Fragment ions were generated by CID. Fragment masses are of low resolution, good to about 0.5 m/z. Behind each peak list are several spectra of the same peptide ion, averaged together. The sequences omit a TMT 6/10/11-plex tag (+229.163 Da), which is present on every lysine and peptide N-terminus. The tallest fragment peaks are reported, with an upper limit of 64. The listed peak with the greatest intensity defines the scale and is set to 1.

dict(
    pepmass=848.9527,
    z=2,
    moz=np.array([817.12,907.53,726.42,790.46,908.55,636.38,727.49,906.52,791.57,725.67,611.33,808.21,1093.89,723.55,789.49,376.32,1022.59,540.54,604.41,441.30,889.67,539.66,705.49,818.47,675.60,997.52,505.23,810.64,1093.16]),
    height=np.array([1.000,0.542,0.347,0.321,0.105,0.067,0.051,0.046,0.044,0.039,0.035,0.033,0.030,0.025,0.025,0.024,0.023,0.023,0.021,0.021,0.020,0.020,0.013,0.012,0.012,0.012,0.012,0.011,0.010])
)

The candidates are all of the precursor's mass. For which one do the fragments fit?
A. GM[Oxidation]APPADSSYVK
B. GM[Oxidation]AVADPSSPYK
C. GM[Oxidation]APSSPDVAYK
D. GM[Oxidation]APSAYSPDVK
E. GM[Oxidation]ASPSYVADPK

B, namely GM[Oxidation]AVADPSSPYK. Totals of matched b and y ions: 4 for A, 13 for B, 4 for C, 3 for D and 3 for E.

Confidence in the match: high, 99%
Fragment matches: y1 at 376.32 | b4 at 604.41 | y3 at 636.38 | y4 at 723.55 | b6 at 790.46 | b6 iso1 at 791.57 | y6-H2O at 889.67 | y6 at 907.53 | y6 iso1 at 908.55 | y7 at 1022.59